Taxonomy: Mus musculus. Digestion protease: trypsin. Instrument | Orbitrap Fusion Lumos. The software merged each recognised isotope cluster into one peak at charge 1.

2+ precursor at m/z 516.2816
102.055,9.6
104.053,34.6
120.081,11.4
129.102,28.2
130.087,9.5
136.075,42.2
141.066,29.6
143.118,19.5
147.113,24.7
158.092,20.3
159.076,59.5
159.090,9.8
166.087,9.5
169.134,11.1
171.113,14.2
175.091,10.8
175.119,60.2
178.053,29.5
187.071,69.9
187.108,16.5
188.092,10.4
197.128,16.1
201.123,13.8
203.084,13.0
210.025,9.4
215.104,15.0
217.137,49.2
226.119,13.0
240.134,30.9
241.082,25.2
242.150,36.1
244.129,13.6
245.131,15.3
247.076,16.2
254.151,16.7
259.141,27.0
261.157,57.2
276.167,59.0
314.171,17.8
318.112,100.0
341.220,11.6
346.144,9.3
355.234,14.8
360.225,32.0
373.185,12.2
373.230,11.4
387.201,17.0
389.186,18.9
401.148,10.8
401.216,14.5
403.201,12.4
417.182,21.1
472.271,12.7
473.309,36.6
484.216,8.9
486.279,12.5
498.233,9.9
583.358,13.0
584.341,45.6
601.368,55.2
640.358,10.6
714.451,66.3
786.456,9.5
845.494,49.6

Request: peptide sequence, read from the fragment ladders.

The precursor's neutral mass is 1030.549 Da, given m/z 516.2816 and charge 2+.

We read the y series from the C-terminus, starting from water plus a proton (19.018):
y1 147.113: +128.095 = K
y2 261.157: +114.044 = N
y3 360.225: +99.068 = V
y4 473.309: +113.084 = L/I
y5 601.368: +128.059 = Q
y6 714.451: +113.083 = L/I
y7 845.494: +131.043 = M
Mass difference, last y ion to MH+: 186.06 = possibly W, or A + D, or E + G (order not shown)

b ladder, read from the N-terminal end, beginning with a proton (1.007):
b? 187.071: +186.064 = possibly W, or A + D, or E + G (order not shown)
b? 318.112: +131.041 = M

Combined: <186.064>MLQLVNK. These steps give only the mass of each gap. Mass does not tell L from I, so L stands for either.

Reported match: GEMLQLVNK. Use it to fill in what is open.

186.064 = GE (calculated 186.064)
Calculated mass 1030.548 Da; observed 1030.549 Da.

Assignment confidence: 0.99
Assigned peaks:
318.112  b3
187.071  b2
714.451  y6
159.076  a2
261.157  y2
601.368  y5
845.494  y7
217.137  ML-CO internal
584.341  y5-NH3
473.309  y4
242.150  LQ internal
104.053  immonium M
360.225  y3
129.102  y1-H2O
147.113  y1
245.131  ML internal
355.234  LQL internal
244.129  y2-NH3
486.279  MLQL internal
341.220  QLV internal
102.055  immonium E
130.087  y1-NH3